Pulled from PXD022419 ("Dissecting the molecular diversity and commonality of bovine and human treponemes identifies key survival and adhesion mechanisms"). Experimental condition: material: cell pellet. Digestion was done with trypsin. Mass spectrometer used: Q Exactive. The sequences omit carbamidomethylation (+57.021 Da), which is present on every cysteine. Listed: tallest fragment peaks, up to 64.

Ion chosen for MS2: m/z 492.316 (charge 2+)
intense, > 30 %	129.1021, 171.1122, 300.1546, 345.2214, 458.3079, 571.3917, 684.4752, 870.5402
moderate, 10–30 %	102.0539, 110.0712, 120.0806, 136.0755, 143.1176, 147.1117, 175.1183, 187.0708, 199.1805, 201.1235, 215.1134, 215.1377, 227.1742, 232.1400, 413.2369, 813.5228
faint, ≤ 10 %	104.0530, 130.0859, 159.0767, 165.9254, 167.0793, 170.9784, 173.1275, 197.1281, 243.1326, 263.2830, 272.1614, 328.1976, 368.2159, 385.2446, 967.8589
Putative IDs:
#1 LGELIIIGR [99%]
PTMs: none
Monoisotopic mass: 982.6175 Da
Matched intensity: 80%
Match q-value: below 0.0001
Source protein: Exodeoxyribonuclease 7 large subunit (xseA, A0AA87NM22)
Position in protein: 192-200
Neutral mass: 982.617 Da
What each peak is: 175.1183 y1 +R, 232.1400 y2 +G, 345.2214 y3 +I, 458.3079 y4 +I, 571.3917 y5 +I, 684.4752 y6 +L, 813.5228 y7 +E, 870.5402 y8 +G, 171.1122 b2 +LG, 300.1546 b3 +E, 413.2369 b4 +L, 215.1134 y2-NH3, 328.1976 y3-NH3, 143.1176 a2, 272.1614 a3, 385.2446 a4, 159.0767 internal-GE-CO, 187.0708 internal-GE, 199.1805 internal-LI-CO, 215.1377 internal-EL-CO, 227.1742 internal-LI, 243.1326 internal-EL, 102.0539 Imm-E